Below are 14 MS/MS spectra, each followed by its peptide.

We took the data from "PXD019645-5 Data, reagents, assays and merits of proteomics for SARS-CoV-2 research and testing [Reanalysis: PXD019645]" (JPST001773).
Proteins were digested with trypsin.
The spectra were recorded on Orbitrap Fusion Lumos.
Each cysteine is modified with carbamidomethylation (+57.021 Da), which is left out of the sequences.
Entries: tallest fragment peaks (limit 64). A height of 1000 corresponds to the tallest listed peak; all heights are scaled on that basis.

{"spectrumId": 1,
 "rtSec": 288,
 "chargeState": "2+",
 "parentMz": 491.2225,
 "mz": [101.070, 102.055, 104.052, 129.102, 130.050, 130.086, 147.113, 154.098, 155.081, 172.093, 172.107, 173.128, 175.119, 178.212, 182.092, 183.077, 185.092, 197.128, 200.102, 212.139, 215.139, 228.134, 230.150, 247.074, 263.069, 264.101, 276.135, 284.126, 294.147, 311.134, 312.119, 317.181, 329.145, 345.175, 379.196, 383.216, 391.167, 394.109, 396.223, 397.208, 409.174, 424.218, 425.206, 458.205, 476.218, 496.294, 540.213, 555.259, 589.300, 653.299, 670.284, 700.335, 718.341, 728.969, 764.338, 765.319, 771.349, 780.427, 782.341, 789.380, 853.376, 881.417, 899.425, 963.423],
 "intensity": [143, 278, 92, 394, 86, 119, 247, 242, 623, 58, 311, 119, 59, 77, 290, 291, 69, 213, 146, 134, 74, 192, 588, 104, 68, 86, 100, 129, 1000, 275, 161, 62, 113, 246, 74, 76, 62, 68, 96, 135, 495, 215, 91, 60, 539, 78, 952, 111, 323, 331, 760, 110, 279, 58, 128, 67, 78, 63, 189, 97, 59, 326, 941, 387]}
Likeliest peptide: QAEIMDM(+15.99)K (99%)
Elemental formula: C39H68N10O15S2 | Precursor error: -0.3 ppm
Fragment assignments: 101.070: a1+ | 102.055: E immonium | 104.052: M immonium | 129.102: y1-H2O+ | 130.086: y1-NH3+ | 147.113: y1+ | 172.107: a2+ | 182.092: b2-H2O+ | 183.077: b2-NH3+ | 200.102: b2+ | 230.150: y2-CH4SO+ | 247.074: MD internal | 263.069: DM(+15.99) internal | 276.135: y2-H2O+ | 294.147: y2+ | 311.134: b3-H2O+ | 312.119: b3-NH3+ | 329.145: b3+ | 345.175: y3-CH4SO+ | 391.167: y3-H2O+ | 394.109: MDM(+15.99) internal | 409.174: y3+ | 424.218: b4-H2O+ | 425.206: b4-NH3+ | 476.218: y4-CH4SO+ | 540.213: y4+ | 555.259: b5-H2O+ | 589.300: y5-CH4SO+ | 653.299: y5+ | 670.284: b6-H2O+ | 718.341: y6-CH4SO+ | 765.319: y6-NH3+ | 782.341: y6+ | 789.380: y7-CH4SO+ | 853.376: y7+

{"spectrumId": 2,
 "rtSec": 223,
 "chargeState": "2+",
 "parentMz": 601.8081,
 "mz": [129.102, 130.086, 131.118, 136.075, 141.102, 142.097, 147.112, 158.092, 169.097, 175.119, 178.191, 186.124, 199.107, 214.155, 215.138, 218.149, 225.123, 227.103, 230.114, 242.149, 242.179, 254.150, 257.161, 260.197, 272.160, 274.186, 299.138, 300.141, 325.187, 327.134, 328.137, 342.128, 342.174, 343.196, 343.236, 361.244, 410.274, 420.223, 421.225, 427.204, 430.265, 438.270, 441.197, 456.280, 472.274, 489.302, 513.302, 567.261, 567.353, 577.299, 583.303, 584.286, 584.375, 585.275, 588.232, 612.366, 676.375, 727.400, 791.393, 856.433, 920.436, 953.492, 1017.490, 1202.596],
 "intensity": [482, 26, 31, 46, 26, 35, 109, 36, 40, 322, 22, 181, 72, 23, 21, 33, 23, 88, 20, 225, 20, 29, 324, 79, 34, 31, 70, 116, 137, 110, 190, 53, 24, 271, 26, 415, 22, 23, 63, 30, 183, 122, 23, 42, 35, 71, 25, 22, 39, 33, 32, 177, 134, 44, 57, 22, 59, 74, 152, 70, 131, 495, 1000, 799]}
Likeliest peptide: GKPEDVM(+15.99)PSVK (99%)
Elemental formula: C51H87N13O18S | Precursor error: +0.3 ppm
Fragment assignments: 129.102: y1-H2O+ | 130.086: y1-NH3+ | 147.112: y1+ | 169.097: b2-NH3+ | 186.124: b2+ | 342.128: PED internal | 430.265: y4+ | 441.197: PEDV internal | 513.302: y5-CH4SO+ | 577.299: y5+ | 588.232: PEDVM(+15.99) internal | 612.366: y6-CH4SO+ | 676.375: y6+ | 727.400: y7-CH4SO+ | 791.393: y7+ | 920.436: y8+ | 953.492: y9-CH4SO+ | 1017.490: y9+

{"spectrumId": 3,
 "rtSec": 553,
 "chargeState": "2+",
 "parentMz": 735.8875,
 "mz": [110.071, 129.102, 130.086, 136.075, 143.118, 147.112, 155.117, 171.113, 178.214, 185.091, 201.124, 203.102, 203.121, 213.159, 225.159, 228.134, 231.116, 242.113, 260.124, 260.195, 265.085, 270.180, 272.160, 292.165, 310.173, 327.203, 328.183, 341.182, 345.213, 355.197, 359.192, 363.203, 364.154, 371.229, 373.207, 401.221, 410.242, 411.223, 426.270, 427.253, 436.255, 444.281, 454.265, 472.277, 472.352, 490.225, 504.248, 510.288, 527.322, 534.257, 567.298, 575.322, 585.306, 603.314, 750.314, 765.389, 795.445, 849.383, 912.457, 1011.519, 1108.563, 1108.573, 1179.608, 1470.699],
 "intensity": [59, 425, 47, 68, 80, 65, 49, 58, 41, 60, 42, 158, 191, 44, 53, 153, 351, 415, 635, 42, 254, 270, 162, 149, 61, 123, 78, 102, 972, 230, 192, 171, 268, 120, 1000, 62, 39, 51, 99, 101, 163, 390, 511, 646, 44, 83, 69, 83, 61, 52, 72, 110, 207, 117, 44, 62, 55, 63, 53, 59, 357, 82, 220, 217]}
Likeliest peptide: YKAPTDYCLVLK (90%)
Elemental formula: C68H107N15O19S | Precursor error: +1.1 ppm
Fragment assignments: 129.102: y1-H2O+ | 130.086: y1-NH3+ | 136.075: Y immonium | 147.112: y1+ | 260.195: y2+ | 292.165: b2+ | 363.203: b3+ | 472.352: y4+ | 795.445: y6+ | 1011.519: y8+ | 1108.573: y9+ | 1179.608: y10+

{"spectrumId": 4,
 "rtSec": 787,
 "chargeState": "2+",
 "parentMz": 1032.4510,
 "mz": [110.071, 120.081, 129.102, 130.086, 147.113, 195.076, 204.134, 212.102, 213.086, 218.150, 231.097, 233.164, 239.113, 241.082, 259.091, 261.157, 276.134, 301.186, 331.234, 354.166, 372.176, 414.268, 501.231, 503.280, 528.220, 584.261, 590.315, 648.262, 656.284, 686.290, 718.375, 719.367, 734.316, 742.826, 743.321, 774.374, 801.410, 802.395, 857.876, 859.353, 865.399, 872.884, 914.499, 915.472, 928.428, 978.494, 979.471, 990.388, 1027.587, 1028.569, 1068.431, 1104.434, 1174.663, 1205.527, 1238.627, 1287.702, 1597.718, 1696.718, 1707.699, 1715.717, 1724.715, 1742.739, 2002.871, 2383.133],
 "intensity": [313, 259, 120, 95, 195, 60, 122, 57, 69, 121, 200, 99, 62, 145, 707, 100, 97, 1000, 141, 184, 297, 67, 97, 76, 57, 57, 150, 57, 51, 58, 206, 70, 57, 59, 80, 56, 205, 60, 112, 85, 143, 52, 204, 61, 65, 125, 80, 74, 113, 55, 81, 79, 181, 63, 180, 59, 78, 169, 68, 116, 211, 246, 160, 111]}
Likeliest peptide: NPDGTM(+15.99)NLMNWECAIPGK (98%)
Elemental formula: C86H134N24O29S3 | Precursor error: -1.8 ppm
Fragment assignments: 129.102: y1-H2O+ | 130.086: y1-NH3+ | 147.113: y1+ | 195.076: b2-NH3+ | 204.134: y2+ | 212.102: b2+ | 301.186: y3+ | 414.268: y4+ | 774.374: y7+ | 859.353: b8+ | 990.388: b9+ | 1104.434: b10+ | 1205.527: y10+

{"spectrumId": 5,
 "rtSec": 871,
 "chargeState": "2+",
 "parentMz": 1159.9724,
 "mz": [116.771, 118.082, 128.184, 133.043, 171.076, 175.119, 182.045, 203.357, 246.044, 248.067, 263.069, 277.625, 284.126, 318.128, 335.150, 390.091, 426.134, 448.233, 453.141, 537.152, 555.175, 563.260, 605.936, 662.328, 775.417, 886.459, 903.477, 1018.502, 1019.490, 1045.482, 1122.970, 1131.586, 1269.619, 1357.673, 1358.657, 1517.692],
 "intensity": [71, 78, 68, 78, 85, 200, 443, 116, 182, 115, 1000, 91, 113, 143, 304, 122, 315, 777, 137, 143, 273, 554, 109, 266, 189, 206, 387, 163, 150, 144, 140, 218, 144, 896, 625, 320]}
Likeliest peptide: DM(+15.99)YECSCPELDQLVDICR (99%)
Elemental formula: C93H147N25O36S4 | Precursor error: -0.9 ppm
Fragment assignments: 133.043: C(cam) immonium | 175.119: y1+ | 263.069: b2+ | 318.128: y2-NH3+ | 335.150: y2+ | 426.134: b3+ | 448.233: y3+ | 453.141: YEC internal | 555.175: b4+ | 563.260: y4+ | 662.328: y5+ | 775.417: y6+ | 903.477: y7+ | 1018.502: y8+ | 1131.586: y9+ | 1357.673: y11+ | 1517.692: y12+

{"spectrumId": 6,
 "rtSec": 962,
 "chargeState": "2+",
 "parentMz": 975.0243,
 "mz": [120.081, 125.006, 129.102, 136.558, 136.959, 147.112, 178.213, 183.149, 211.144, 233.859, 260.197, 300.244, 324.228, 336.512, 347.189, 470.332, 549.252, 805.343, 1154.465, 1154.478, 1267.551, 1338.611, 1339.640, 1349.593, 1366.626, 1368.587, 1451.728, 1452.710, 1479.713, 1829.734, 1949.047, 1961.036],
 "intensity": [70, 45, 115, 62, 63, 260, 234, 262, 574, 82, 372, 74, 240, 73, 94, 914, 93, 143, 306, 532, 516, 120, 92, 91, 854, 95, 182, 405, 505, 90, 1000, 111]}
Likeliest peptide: EDRFQEFSDIVIPLIK (90%)
Elemental formula: C90H141N21O27 | Precursor error: +1.8 ppm
Fragment assignments: 120.081: F immonium | 129.102: y1-H2O+ | 147.112: y1+ | 183.149: IP-CO internal | 211.144: IP internal | 260.197: y2+ | 324.228: IPL internal | 470.332: y4+ | 805.343: b6+ | 1154.478: b9+ | 1267.551: b10+ | 1349.593: b11-NH3+ | 1366.626: b11+ | 1479.713: b12+ | 1949.047: p+

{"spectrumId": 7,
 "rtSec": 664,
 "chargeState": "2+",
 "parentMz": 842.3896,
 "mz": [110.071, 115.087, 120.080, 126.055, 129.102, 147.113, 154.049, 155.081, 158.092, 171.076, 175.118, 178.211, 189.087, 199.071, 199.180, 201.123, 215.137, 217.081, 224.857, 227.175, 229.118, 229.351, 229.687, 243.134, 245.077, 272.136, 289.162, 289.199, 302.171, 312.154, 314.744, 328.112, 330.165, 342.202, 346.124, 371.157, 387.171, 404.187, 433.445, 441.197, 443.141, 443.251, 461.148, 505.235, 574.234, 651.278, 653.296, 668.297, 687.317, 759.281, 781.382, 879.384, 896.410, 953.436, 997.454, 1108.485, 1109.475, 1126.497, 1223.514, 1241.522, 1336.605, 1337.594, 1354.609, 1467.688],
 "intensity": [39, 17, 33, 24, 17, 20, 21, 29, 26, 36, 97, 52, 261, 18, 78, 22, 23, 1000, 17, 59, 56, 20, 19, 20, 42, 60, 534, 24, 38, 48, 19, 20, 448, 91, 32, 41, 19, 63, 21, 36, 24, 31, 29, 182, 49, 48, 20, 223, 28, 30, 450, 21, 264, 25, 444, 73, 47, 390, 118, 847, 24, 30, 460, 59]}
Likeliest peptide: SEILDETDLYTDNR (99%)
Elemental formula: C70H110N18O30 | Precursor error: +0.7 ppm
Fragment assignments: 158.092: y1-NH3+ | 175.118: y1+ | 189.087: a2+ | 199.071: b2-H2O+ | 199.180: IL-CO internal | 201.123: LD-CO internal | 215.137: EI-CO internal | 217.081: b2+ | 227.175: IL internal | 229.118: LD internal | 243.134: EI internal | 245.077: DE internal | 272.136: y2-NH3+ | 289.162: y2+ | 302.171: a3+ | 312.154: b3-H2O+ | 328.112: DET-H2O internal | 330.165: b3+ | 342.202: ILD internal | 346.124: DET internal | 404.187: y3+ | 443.251: b4+ | 461.148: DETD internal | 505.235: y4+ | 651.278: y5-NH3+ | 668.297: y5+ | 687.317: b6+ | 781.382: y6+ | 879.384: y7-NH3+ | 896.410: y7+ | 997.454: y8+ | 1108.485: y9-H2O+ | 1109.475: y9-NH3+ | 1126.497: y9+ | 1223.514: y10-H2O+ | 1241.522: y10+ | 1336.605: y11-H2O+ | 1354.609: y11+ | 1467.688: y12+

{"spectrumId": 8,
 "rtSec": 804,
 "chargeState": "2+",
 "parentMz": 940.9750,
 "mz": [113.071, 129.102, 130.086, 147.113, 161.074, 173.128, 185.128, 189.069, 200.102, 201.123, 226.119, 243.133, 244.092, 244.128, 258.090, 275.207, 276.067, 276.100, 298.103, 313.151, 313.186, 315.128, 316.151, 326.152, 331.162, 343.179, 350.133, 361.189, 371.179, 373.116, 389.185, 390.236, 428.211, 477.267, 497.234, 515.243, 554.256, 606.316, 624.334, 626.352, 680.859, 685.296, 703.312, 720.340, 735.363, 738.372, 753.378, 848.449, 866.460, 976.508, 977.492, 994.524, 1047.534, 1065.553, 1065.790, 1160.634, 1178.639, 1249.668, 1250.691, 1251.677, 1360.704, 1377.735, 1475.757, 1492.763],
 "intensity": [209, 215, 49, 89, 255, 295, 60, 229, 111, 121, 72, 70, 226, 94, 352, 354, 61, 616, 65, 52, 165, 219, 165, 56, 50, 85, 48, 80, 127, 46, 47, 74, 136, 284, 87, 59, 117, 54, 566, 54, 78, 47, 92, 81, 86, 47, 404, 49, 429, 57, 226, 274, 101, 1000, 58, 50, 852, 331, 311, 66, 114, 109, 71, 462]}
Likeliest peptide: GMSIDQALAQLEFSDKK (99%)
Elemental formula: C81H133N21O28S | Precursor error: +0.3 ppm
Fragment assignments: 129.102: y1-H2O+ | 130.086: y1-NH3+ | 147.113: y1+ | 161.074: a2+ | 173.128: SI-CO internal | 185.128: AL internal | 189.069: b2+ | 200.102: QA internal | 201.123: SI internal | 243.133: LE internal | 244.092: DQ internal | 244.128: DK internal | 258.090: b3-H2O+ | 275.207: y2+ | 276.100: b3+ | 313.151: SDK-H2O internal | 313.186: QAL internal | 315.128: DQA internal | 316.151: SID internal | 331.162: SDK internal | 350.133: FSD internal | 361.189: a4+ | 371.179: b4-H2O+ | 389.185: b4+ | 390.236: y3+ | 428.211: IDQA internal | 477.267: y4+ | 624.334: y5+ | 680.859: y12-NH3++ | 685.296: b7-H2O+ | 703.312: b7+ | 735.363: y6-H2O+ | 738.372: y13-NH3++ | 753.378: y6+ | 848.449: y7-H2O+ | 866.460: y7+ | 976.508: y8-H2O+ | 977.492: y8-NH3+ | 994.524: y8+ | 1065.553: y9+ | 1160.634: y10-H2O+ | 1178.639: y10+ | 1249.668: y11+ | 1360.704: y12-NH3+ | 1377.735: y12+ | 1492.763: y13+

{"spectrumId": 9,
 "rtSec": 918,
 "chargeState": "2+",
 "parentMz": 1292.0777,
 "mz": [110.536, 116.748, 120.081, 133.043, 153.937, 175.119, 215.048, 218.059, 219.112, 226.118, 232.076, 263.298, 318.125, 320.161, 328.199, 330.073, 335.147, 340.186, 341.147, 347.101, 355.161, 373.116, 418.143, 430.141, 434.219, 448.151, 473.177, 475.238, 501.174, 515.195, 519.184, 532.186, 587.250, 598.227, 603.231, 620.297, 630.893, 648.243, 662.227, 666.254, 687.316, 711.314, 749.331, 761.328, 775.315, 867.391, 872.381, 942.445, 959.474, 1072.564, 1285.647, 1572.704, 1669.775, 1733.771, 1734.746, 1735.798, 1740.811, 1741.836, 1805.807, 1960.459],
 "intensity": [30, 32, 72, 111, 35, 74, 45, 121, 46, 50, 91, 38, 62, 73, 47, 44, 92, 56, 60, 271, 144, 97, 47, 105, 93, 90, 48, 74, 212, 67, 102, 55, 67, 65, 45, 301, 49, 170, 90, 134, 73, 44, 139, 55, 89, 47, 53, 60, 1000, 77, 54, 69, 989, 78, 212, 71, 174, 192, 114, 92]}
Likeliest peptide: CGETAFIAPQCEM(+15.99)IPIEWVCR (99%)
Elemental formula: C111H171N29O34S4 | Precursor error: -0.7 ppm
Fragment assignments: 120.081: F immonium | 133.043: a1+ | 175.119: y1+ | 218.059: b2+ | 219.112: AF internal | 226.118: PQ internal | 318.125: y2-NH3+ | 320.161: TAF internal | 335.147: y2+ | 340.186: PIE internal | 347.101: b3+ | 430.141: b4-H2O+ | 434.219: y3+ | 448.151: b4+ | 501.174: b5-H2O+ | 519.184: b5+ | 620.297: y4+ | 648.243: b6-H2O+ | 662.227: PQCEM(+15.99) internal | 666.254: b6+ | 749.331: y5+ | 761.328: b7-H2O+ | 867.391: y13++ | 942.445: y7-NH3+ | 959.474: y7+ | 1072.564: y8+ | 1669.775: y13-CH4SO+ | 1733.771: y13+ | 1740.811: y14-CH4SO+

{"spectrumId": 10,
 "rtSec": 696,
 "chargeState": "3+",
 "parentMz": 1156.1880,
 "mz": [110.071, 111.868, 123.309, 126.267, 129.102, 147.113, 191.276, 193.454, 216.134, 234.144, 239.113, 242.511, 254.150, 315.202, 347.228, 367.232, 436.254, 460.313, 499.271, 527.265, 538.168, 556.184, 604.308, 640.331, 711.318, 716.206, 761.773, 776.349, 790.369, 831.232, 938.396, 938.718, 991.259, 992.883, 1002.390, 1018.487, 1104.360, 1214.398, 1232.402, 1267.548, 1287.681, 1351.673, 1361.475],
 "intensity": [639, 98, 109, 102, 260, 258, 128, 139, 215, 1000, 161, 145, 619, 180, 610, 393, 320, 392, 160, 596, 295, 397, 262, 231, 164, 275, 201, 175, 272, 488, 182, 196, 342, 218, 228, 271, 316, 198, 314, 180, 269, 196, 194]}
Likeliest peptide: ECEHCDCLQGFQLTHSLGGGTGSGM(+15.99)GTLLISK (90%)
Elemental formula: C142H228N42O51S4 | Precursor error: +0.0 ppm
Fragment assignments: 110.071: H immonium | 129.102: y1-H2O+ | 147.113: y1+ | 216.134: y2-H2O+ | 234.144: y2+ | 239.113: TH internal | 347.228: y3+ | 460.313: y4+ | 538.168: b4-H2O+ | 556.184: b4+ | 716.206: b5+ | 831.232: b6+ | 991.259: b7+ | 992.883: b16-H2O++ | 1104.360: b8+ | 1214.398: b9-H2O+ | 1232.402: b9+ | 1287.681: y15-CH4SO+ | 1351.673: y15+

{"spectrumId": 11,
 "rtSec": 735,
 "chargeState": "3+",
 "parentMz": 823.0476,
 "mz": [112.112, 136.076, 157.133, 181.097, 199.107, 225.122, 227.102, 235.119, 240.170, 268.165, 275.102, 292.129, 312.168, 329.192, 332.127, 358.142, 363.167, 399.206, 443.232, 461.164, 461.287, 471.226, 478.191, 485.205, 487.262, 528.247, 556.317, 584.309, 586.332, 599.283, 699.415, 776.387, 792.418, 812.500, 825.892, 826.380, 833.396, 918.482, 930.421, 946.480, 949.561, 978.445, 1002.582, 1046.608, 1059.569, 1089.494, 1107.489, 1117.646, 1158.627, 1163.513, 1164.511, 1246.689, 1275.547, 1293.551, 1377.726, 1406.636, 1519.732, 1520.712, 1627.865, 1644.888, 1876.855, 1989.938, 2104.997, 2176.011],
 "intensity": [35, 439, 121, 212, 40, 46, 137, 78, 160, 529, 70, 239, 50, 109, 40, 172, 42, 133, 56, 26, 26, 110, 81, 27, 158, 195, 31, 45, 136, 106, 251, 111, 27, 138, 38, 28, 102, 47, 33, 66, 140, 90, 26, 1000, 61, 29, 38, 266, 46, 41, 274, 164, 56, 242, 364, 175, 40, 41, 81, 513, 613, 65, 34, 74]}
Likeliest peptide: YQADIPEMLLEGESDEREQSK (99%)
Elemental formula: C103H163N27O41S | Precursor error: -0.4 ppm
Fragment assignments: 136.076: Y immonium | 275.102: b2-NH3+ | 292.129: b2+ | 358.142: PEM internal | 363.167: b3+ | 461.164: b4-NH3+ | 471.226: IPEM internal | 478.191: b4+ | 584.309: PEMLL internal | 776.387: y6+ | 825.892: y14++ | 930.421: y16-NH3++ | 978.445: y8+ | 1107.489: y9+ | 1164.511: y10+ | 1275.547: y11-H2O+ | 1293.551: y11+ | 1406.636: y12+ | 1519.732: y13+ | 1876.855: y16+ | 1989.938: y17+ | 2176.011: y19+

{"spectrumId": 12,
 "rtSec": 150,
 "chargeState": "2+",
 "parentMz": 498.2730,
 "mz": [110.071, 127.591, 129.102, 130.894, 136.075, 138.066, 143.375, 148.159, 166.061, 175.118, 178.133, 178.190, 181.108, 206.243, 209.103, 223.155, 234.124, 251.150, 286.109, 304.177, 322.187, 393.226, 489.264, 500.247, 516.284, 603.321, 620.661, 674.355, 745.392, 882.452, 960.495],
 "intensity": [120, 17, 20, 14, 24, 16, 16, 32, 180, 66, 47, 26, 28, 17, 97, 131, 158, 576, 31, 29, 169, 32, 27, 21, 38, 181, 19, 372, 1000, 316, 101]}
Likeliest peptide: LHAASGAAAAR (99%)
Elemental formula: C41H70N16O13 | Precursor error: +0.6 ppm
Fragment assignments: 110.071: H immonium | 175.118: y1+ | 181.108: HA-CO internal | 209.103: HA internal | 223.155: a2+ | 251.150: b2+ | 304.177: b3-H2O+ | 322.187: b3+ | 393.226: b4+ | 489.264: p-H2O++ | 516.284: y6+ | 603.321: y7+ | 674.355: y8+ | 745.392: y9+ | 882.452: y10+

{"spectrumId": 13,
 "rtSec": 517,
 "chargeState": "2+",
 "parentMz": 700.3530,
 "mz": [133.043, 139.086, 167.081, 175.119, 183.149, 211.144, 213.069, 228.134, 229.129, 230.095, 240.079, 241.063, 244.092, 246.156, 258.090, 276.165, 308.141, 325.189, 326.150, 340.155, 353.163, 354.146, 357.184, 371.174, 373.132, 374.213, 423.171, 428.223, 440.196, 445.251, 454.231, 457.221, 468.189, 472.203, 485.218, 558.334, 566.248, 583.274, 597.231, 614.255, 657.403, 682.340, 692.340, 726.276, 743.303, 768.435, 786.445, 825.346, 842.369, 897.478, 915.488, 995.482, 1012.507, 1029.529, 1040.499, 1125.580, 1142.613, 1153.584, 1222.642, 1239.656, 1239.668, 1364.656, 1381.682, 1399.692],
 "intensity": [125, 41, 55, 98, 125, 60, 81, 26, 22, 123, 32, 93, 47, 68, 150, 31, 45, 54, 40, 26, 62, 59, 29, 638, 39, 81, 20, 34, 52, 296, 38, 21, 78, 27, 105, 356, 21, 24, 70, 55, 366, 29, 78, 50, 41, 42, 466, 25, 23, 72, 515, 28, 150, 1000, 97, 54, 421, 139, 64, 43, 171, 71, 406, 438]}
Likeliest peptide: CPLNEEVIAQAR (99%)
Elemental formula: C58H98N18O20S | Precursor error: -0.8 ppm
Fragment assignments: 133.043: a1+ | 175.119: y1+ | 183.149: PL-CO internal | 211.144: PL internal | 228.134: LN internal | 229.129: y2-NH3+ | 230.095: a2+ | 240.079: b2-H2O+ | 244.092: NE internal | 246.156: y2+ | 258.090: b2+ | 325.189: PLN internal | 353.163: b3-H2O+ | 357.184: y3-NH3+ | 371.174: b3+ | 373.132: NEE internal | 374.213: y3+ | 428.223: y4-NH3+ | 445.251: y4+ | 454.231: PLNE internal | 457.221: a4+ | 468.189: b4-NH3+ | 472.203: NEEV internal | 485.218: b4+ | 558.334: y5+ | 583.274: PLNEE internal | 597.231: b5-NH3+ | 614.255: b5+ | 657.403: y6+ | 682.340: PLNEEV internal | 726.276: b6-NH3+ | 743.303: b6+ | 768.435: y7-H2O+ | 786.445: y7+ | 825.346: b7-NH3+ | 842.369: b7+ | 897.478: y8-H2O+ | 915.488: y8+ | 1012.507: y9-NH3+ | 1029.529: y9+ | 1125.580: y10-NH3+ | 1142.613: y10+ | 1222.642: y11-NH3+ | 1239.668: y11+ | 1399.692: p+

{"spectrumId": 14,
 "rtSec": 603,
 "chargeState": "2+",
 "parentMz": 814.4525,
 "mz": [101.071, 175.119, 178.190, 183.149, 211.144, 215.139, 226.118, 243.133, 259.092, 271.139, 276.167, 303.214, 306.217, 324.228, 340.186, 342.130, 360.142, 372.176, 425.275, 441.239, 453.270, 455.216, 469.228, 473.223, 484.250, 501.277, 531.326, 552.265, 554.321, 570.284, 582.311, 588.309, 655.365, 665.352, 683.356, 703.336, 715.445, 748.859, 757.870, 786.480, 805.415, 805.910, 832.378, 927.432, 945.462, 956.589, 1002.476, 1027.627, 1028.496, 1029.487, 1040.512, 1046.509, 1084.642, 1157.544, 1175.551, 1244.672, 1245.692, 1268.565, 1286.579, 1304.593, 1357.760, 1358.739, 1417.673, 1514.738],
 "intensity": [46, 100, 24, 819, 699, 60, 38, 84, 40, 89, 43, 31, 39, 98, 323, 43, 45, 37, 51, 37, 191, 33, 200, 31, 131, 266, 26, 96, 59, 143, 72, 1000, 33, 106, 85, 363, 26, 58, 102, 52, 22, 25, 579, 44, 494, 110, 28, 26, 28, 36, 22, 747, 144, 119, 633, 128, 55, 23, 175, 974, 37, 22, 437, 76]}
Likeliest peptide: AAQLCGAGLAAIVEKR (90%)
Elemental formula: C69H122N22O21S | Precursor error: +1.8 ppm
Fragment assignments: 101.071: Q immonium | 175.119: y1+ | 271.139: b3+ | 303.214: y2+ | 531.326: y4+ | 715.445: y6+ | 786.480: y7+ | 956.589: y9+ | 1027.627: y10+ | 1084.642: y11+ | 1244.672: y12+ | 1357.760: y13+